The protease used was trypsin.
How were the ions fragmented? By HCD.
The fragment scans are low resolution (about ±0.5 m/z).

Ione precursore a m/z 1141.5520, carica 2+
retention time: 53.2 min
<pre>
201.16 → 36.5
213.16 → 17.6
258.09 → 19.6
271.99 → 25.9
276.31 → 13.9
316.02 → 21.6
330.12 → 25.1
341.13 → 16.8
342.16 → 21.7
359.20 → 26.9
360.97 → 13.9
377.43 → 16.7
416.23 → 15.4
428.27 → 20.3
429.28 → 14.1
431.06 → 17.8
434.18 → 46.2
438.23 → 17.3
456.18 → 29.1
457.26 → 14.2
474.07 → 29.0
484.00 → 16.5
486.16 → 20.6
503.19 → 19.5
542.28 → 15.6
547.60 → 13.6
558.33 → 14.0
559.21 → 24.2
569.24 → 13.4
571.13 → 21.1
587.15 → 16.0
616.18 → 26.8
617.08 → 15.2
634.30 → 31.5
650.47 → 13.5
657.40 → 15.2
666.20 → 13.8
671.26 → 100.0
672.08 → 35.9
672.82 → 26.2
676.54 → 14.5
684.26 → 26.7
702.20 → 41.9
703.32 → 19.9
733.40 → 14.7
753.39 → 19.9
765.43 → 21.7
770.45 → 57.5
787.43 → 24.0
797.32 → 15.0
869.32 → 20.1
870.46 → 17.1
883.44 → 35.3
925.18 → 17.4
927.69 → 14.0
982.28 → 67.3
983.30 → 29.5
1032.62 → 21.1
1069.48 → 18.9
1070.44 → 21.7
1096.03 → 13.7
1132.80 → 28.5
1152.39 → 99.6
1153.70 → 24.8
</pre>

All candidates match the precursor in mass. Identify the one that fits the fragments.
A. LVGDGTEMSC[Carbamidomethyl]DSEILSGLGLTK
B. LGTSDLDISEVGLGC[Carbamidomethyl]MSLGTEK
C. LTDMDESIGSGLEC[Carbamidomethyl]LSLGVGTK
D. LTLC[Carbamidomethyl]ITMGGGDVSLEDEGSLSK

LGTSDLDISEVGLGC[Carbamidomethyl]MSLGTEK, candidate B.

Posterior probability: 99%
What each peak is:
mz,ion
434.18,y4
634.30,y6
765.43,y7
925.18,y8
982.28,y9
1152.39,y11
271.99,b3
359.20,b4
474.07,b5
587.15,b6
702.20,b7
258.09,y2-H2O
616.18,y6-H2O
341.13,b4-H2O
456.18,b5-H2O
569.24,b6-H2O
684.26,b7-H2O
797.32,b8-H2O
559.21,a6
787.43,a8
703.32,b7 isotope
983.30,y9 isotope